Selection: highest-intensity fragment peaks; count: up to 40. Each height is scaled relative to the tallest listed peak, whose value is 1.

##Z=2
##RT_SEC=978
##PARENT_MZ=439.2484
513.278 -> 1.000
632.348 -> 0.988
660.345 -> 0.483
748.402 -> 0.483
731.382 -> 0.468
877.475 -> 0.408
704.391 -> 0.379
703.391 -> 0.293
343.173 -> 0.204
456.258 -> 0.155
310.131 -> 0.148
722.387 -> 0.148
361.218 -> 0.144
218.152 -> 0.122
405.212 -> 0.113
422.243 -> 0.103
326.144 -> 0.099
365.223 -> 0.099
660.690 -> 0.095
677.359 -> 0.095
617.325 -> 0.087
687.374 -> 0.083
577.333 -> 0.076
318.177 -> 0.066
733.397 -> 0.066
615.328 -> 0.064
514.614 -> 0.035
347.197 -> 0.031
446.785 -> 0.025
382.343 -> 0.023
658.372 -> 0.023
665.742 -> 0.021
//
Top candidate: RADIGFAK
Reliability: 99%
PTMs: none | Monoisotopic mass: 876.4818 Da | Error: +0.6 ppm | Share of listed intensity explained: 62% | Backbone bonds with an ion: 5 of 7 | Observed mass: 876.482 Da
Peak annotations: 218.15 [y2], 326.14 [b3-NH3], 343.17 [b3], 365.22 [y3], 405.21 [y4-NH3], 422.24 [y4], 456.26 [b4], 513.28 [b5], 632.35 [y6-H2O], 660.35 [b6], 703.39 [y7-H2O], 731.38 [b7]

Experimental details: This sample is of Flavobacterium johnsoniae origin. The sample: medium: CYE medium. Digestion enzyme: trypsin. The mass spectrometer used for acquisition was timsTOF Pro.